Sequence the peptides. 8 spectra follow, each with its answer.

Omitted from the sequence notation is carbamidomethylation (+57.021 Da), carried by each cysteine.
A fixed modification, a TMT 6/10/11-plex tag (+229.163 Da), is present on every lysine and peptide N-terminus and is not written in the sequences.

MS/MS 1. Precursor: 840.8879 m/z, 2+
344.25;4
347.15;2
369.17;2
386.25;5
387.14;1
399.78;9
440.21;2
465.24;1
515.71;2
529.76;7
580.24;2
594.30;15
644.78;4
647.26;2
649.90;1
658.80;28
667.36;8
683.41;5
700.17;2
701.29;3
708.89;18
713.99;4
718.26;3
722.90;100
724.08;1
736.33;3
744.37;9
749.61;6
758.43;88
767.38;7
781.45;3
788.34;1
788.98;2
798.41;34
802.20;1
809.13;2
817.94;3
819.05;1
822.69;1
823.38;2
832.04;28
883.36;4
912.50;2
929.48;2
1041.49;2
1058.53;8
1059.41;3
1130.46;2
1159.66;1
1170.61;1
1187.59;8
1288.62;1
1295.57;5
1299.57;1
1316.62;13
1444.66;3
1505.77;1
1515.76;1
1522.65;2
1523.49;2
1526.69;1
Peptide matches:
* RPAEDMEEEQAF [0.99]
Assigned peaks:
883.36 y7
1295.57 y11
386.25 b1
683.41 b4
798.41 b5
929.48 b6
1058.53 b7
529.76 b7(2+)
1187.59 b8
594.30 b8(2+)
1316.62 b9
658.80 b9(2+)
1444.66 b10
722.90 b10(2+)
758.43 b11(2+)
781.45 b5-NH3
1041.49 b7-NH3
832.04 prec-H2O(2+)
387.14 b1 M+1
1059.41 b7 M+1

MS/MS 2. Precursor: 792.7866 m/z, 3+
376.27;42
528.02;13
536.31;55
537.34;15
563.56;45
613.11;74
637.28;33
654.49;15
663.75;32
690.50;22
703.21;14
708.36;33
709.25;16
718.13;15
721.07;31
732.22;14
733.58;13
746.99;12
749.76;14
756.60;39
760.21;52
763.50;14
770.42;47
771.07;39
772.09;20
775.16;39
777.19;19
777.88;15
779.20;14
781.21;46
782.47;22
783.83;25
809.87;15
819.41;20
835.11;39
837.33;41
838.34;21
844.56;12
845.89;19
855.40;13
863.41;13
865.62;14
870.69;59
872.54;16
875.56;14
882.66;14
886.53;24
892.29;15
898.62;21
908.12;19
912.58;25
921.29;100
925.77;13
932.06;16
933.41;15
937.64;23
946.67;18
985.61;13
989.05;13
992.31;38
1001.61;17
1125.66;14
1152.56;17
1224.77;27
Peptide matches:
* VLLLLTDGAVTDVEATCK [0.99]
Assigned peaks:
376.27 y1
536.31 y2
637.28 y3
708.36 y4
837.33 y5
1152.56 y8
690.50 y11(2+)
855.40 y14(2+)
882.66 b6
1125.66 b9
563.56 b9(2+)
1224.77 b10
613.11 b10(2+)
663.75 b11(2+)
721.07 b12(2+)
770.42 b13(2+)
835.11 b14(2+)
870.69 b15(2+)
921.29 b16(2+)
819.41 y5-H2O
763.50 b5-H2O
654.49 b11-H2O(2+)
992.31 b17-H2O(2+)
709.25 y4 M+1
838.34 y5 M+1

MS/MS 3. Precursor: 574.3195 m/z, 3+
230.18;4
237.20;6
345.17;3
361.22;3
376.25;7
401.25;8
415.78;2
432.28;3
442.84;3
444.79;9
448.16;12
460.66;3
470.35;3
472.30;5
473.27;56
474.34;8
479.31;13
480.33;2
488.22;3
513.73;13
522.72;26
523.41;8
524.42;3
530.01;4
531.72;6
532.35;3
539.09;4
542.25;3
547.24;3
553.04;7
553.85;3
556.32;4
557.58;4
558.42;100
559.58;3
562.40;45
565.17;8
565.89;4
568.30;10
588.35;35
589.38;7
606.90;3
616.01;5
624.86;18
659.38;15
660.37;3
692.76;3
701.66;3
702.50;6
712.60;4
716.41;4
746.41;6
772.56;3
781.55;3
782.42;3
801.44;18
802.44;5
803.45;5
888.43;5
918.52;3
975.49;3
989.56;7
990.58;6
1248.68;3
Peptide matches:
* SGNTLVSSSADPK [0.99]
Assigned peaks:
376.25 y1
473.27 y2
237.20 y2(2+)
588.35 y3
659.38 y4
746.41 y5
460.66 y7(2+)
702.50 b5
801.44 b6
401.25 b6(2+)
888.43 b7
444.79 b7(2+)
975.49 b8
531.72 b9(2+)
1248.68 b11
624.86 b11(2+)
479.31 b8-H2O(2+)
522.72 b9-H2O(2+)
558.42 b10-H2O(2+)
568.30 prec-H2O(3+)
474.34 y2 M+1
660.37 y4 M+1
802.44 b6 M+1

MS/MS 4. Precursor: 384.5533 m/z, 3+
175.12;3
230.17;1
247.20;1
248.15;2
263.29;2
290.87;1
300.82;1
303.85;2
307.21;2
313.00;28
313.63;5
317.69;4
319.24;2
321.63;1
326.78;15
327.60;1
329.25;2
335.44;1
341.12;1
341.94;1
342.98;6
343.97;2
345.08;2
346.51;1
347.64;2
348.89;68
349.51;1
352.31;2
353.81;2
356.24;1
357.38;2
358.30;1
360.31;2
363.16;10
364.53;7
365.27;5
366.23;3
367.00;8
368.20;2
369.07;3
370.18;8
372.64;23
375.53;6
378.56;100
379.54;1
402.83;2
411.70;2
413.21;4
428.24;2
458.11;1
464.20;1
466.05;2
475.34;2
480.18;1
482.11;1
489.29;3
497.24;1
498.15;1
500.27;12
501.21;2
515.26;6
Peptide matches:
* VVSHSTHR [0.98]
Assigned peaks:
175.12 y1
413.21 y3
500.27 y4
363.16 y6(2+)
515.26 b3
370.18 b5(2+)
489.29 b7(2+)
326.78 b4(2+) or b7(3+)
378.56 prec-H2O(3+)
501.21 y4 M+1

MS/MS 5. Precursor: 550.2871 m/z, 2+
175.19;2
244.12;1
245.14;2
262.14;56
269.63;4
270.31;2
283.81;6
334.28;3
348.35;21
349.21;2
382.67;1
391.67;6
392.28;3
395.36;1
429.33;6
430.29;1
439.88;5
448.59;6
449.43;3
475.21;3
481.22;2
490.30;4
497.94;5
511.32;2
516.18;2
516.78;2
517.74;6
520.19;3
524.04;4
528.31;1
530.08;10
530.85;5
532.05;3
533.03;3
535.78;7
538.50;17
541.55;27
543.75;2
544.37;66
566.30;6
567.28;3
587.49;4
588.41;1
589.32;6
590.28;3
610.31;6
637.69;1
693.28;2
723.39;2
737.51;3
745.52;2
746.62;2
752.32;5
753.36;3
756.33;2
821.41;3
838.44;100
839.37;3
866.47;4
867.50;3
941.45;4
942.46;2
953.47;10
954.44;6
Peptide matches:
* NHELDSR [0.95]
Assigned peaks:
175.19 y1
262.14 y2
490.30 y4
610.31 b3
838.44 b5
245.14 y2-NH3
821.41 b5-NH3
541.55 prec-H2O(2+)
839.37 b5 M+1

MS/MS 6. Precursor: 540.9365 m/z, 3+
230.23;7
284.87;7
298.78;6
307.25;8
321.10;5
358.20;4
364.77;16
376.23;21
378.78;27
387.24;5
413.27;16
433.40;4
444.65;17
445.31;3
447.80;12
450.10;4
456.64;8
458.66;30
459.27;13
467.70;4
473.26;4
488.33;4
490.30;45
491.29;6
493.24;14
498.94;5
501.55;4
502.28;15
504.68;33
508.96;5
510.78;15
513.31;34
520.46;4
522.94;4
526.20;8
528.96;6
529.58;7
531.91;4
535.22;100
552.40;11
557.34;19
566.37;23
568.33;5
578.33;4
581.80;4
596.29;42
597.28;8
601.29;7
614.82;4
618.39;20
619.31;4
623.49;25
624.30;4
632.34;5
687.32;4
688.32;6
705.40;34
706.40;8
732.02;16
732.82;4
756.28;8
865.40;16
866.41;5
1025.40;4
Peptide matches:
* QTHCCSQNK [0.99]
Assigned peaks:
376.23 y1
490.30 y2
618.39 y3
705.40 y4
865.40 y5
433.40 y5(2+)
1025.40 y6
513.31 y6(2+)
581.80 y7(2+)
632.34 y8(2+)
459.27 b2
596.29 b3
756.28 b4
378.78 b4(2+)
458.66 b5(2+)
502.28 b6(2+)
566.37 b7(2+)
473.26 y2-NH3
601.29 y3-NH3
688.32 y4-NH3
578.33 b3-H2O
493.24 b6-H2O(2+)
557.34 b7-H2O(2+)
568.33 a3
623.49 b8(2+) or y8-H2O(2+)
535.22 prec-H2O(3+)
491.29 y2 M+1
597.28 b3 M+1
619.31 y3 M+1
706.40 y4 M+1
866.41 y5 M+1

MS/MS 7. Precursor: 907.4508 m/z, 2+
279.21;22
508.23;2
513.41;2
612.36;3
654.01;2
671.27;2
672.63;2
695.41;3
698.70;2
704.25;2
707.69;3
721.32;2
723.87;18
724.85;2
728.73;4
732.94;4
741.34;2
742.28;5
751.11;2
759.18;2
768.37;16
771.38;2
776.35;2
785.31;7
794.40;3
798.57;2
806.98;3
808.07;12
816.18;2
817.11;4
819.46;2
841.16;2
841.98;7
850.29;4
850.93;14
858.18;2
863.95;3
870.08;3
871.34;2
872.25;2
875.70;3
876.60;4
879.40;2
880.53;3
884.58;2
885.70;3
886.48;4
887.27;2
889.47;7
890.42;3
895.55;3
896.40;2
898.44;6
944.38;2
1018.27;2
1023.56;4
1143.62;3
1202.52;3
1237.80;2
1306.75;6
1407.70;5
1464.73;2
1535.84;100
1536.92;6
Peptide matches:
* IGIVGGCQEYTGAPY [0.99]
Assigned peaks:
279.21 y2
508.23 y5
671.27 y6
1202.52 y11
513.41 b3
612.36 b4
886.48 b7
1143.62 b9
1306.75 b10
1407.70 b11
1464.73 b12
1535.84 b13
898.44 prec-H2O(2+)
1536.92 b13 M+1

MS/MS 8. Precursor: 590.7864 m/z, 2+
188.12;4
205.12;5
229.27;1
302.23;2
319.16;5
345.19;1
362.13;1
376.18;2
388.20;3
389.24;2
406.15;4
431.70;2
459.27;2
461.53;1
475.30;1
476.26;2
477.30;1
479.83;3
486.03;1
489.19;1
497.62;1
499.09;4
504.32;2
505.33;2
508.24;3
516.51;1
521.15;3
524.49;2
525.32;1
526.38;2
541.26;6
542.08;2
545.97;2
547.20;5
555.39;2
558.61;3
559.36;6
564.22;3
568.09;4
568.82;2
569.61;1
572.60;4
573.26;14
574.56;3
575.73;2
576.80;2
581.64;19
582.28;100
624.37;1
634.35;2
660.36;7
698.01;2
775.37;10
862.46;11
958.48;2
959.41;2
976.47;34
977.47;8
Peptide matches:
* STELDSNW [0.99]
Assigned peaks:
205.12 y1
319.16 y2
406.15 y3
521.15 y4
547.20 b3
660.36 b4
775.37 b5
862.46 b6
976.47 b7
388.20 y3-H2O
958.48 b7-H2O
959.41 b7-NH3
581.64 prec-H2O(2+)
977.47 b7 M+1

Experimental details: Sampled organism(s): Rattus norvegicus. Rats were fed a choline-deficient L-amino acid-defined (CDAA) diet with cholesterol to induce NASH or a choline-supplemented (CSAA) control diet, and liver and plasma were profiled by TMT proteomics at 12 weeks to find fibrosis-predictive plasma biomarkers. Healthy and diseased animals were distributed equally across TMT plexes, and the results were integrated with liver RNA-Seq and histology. Conditions of this sample: strain: Han Wistar (RjHan:WI); time: 12 weeks on diet; diet: CDAA and CSAA animals mixed in one TMT plex. Digestion protease: trypsin. Fragment spectra were generated by CID and measured on Orbitrap Fusion Lumos. Fragment tolerance: 0.5 m/z.